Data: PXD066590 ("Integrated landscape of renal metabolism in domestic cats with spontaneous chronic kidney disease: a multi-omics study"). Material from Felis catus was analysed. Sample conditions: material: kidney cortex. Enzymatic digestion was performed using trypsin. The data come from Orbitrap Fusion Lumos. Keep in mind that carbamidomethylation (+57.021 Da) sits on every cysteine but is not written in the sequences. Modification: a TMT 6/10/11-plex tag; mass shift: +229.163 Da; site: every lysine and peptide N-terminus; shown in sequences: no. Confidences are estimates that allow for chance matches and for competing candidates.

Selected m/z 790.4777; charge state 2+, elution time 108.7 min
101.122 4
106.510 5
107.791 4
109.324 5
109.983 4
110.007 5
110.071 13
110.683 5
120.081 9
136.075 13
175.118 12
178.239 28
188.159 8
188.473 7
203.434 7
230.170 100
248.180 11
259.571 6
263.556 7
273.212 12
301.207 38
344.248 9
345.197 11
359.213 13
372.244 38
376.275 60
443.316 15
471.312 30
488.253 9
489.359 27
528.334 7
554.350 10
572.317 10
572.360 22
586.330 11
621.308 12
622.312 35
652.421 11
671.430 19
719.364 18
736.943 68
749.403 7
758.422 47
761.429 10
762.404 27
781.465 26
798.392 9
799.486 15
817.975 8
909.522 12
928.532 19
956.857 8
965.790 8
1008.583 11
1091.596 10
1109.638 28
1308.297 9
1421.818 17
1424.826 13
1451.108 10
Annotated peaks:
- 230.170: intact tag
- 376.275: y1
- 301.207: b1
- 372.244: b2
- 471.312: b3
- 1109.638: y7
- 489.359: y2
- 781.465: y4
- 572.360: b4
- 671.430: b5
- 928.532: b7
- 443.316: a3
- 799.486: b6
- 136.075: immonium Y
- 909.522: y5
- 273.212: a1
- 652.421: y3
- 1008.583: y6
- 1091.596: b8
- 554.350: b4-H2O
- 344.248: a2
Best hit: AAVTVQEYLK (confidence 0.99)
PTMs: only the fixed ones
Formula: C67[13C]8H124N14[15N]2O20
Mass error: +1.4 ppm
Matched intensity: 51%
Bonds covered: 9 of 9
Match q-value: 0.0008
Protein's organism: Felis catus
Termini: one end was not made by the enzyme